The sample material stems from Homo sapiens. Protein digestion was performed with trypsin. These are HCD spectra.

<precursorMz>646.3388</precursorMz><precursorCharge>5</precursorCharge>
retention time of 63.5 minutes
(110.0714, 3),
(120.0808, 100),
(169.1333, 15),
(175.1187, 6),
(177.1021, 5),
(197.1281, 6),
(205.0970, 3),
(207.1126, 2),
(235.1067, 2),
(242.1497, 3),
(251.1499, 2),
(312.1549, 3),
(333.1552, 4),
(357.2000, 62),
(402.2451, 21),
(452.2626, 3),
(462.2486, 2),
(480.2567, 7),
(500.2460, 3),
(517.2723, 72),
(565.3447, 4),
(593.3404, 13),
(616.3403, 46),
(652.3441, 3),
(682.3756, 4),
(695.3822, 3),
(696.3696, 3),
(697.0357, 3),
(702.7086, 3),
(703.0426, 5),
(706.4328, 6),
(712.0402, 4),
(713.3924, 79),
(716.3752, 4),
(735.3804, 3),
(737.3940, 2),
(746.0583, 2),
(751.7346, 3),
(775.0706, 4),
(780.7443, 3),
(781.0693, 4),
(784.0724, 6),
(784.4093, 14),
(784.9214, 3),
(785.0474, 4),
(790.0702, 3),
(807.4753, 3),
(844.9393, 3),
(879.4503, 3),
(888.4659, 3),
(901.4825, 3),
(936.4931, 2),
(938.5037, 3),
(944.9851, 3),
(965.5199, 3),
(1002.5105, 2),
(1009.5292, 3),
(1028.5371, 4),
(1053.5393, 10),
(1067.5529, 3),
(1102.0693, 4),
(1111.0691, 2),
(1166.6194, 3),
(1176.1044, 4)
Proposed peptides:
- AGLTHIITMDLHQKEIQGFFSFPVDNLR	0.99
Chemical formula: C147H227N39O41S
Monoisotopic mass: 3226.6597 Da
Share of listed intensity explained: 84%
Protein: Phosphoribosyl pyrophosphate synthase-associated protein 1 (PRPSAP1, Q14558)
Observed mass: 3226.658 Da
Order not shown by the fragments: A1-L3, T4-H5, I7-T8, K14-E15, G18-F19, F20-S21, N26-L27
Annotation: 175.12 -> y1, 402.25 -> y3, 517.27 -> y4, 616.34 -> y5, 713.39 -> y6, 357.20 -> y6++, 242.15 -> b3, 480.26 -> b5, 593.34 -> b6, 807.48 -> b8, 938.50 -> b9, 1053.54 -> b10, 1166.62 -> b11, 652.34 -> b12++, 716.38 -> b13++, 844.94 -> b15++, 901.48 -> b16++, 965.52 -> b17++, 1067.55 -> b19++, 712.04 -> b19+++, 790.07 -> b21+++, 500.25 -> y4-NH3, 695.38 -> y6-H2O, 696.37 -> y6-NH3, 462.25 -> b5-H2O, 1176.10 -> b21-NH3++, 452.26 -> a5, 565.34 -> a6, 169.13 -> int PV-CO, 177.10 -> int GF-CO, 197.13 -> int PV, 205.10 -> int GF, 207.11 -> int FS-CO, 235.11 -> int FS, 251.15 -> int HI, 312.15 -> int PVD, 333.16 -> int QGF, 110.07 -> imm H, 120.08 -> imm F